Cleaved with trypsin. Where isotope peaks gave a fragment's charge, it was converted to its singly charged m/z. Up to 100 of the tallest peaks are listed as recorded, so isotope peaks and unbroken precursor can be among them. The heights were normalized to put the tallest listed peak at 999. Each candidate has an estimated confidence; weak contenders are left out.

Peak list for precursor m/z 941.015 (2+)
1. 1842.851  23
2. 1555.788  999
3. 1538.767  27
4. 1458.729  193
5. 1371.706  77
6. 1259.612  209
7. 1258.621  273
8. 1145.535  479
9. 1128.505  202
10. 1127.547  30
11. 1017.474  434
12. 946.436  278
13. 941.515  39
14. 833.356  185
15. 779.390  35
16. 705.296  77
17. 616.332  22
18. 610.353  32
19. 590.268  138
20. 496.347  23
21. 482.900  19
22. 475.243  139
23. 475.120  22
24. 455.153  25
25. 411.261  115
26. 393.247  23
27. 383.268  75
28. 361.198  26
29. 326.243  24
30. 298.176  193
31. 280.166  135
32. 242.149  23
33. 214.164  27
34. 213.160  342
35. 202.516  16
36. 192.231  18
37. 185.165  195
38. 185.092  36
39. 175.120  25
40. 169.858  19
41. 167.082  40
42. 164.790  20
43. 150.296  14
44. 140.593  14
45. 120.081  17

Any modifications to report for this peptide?
Negative.

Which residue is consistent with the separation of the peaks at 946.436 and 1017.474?
Peak-to-peak difference 71.038; matches alanine (A), residue mass 71.037.

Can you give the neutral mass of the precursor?
1880.015 Da, found by subtracting 1.00728 from the m/z and multiplying the difference by 2.

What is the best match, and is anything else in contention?
LVLPSLLQALQDDNWR
Est. probability: 99%
Other candidates: none found

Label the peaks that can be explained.
| m/z | ion |
|---|---|
| 175.120 | y1 |
| 361.198 | y2 |
| 475.243 | y3 |
| 590.268 | y4 |
| 705.296 | y5 |
| 833.356 | y6 |
| 946.436 | y7 |
| 1017.474 | y8 |
| 1145.535 | y9 |
| 1258.621 | y10 |
| 1371.706 | y11 |
| 1458.729 | y12 |
| 1555.788 | y13 |
| 213.160 | b2 |
| 326.243 | b3 |
| 1128.505 | y9-17 |
| 1538.767 | y13-17 |
| 185.165 | a2 |
| 167.082 | internal PS-18 |
| 185.092 | internal PS |
| 242.149 | internal LQ |
| 280.166 | internal LPS-18 |
| 298.176 | internal LPS |
| 411.261 | internal LPSL |
| 610.353 | internal PSLLQA |
| 214.164 | b2 iso1 |

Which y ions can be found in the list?
y1, y2, y3, y4, y5, y6, y7, y8, y9, y10, y11, y12 and y13.

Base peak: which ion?
m/z 1555.788: y13, the last 13 residues (PSLLQALQDDNWR), charge 1+.